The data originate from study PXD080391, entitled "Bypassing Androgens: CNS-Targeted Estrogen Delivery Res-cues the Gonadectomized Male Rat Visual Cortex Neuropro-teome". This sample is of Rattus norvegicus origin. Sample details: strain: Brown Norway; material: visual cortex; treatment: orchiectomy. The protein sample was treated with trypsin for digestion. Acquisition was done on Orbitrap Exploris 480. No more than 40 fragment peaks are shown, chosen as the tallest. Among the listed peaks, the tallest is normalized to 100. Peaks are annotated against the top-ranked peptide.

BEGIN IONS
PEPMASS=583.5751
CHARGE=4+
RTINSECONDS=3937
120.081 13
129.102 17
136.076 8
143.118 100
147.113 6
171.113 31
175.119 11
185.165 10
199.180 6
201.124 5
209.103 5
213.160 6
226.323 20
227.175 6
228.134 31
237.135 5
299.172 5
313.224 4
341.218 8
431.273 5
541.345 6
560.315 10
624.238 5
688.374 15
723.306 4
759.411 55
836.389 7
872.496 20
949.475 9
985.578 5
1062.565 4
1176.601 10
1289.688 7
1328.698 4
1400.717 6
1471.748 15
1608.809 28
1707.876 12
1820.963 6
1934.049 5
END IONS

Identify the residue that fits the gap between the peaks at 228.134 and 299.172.
The distance between the peaks is 71.038, which fits the residue mass of alanine (A), 71.037.

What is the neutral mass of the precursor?
2330.271 Da. Working: subtract the proton mass 1.00728 from the m/z, then multiply by 4.

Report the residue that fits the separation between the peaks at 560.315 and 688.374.
Gap: 128.059 | Match: glutamine (Q) | Residue mass: 128.059

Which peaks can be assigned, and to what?
143.118	a2
171.113	b2
175.119	y1
185.165	internal VI-28
199.180	internal IL-28
209.103	internal HA
213.160	internal VI
227.175	internal IL
228.134	b3
237.135	internal VH
299.172	b4
341.218	internal LGAV
431.273	y3
560.315	y4
688.374	y5
759.411	y6
872.496	y7
985.578	y8
1328.698	b14-18
1400.717	y12
1471.748	y13
1608.809	y14
1707.876	y15
1820.963	y16
1934.049	y17

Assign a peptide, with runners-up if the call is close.
GLGAVILVHAENGDLIAQEQKR (99%)

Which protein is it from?
Dihydropyrimidinase-related protein 1 (Crmp1, Q62950), residues 190 to 211.

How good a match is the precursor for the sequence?
The deviation from the calculated m/z of 583.5749 is +0.3 ppm.

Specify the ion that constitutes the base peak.
The annotation at m/z 143.118 is a2, which stands for the first 2 residues (GL), charge 1+, minus CO.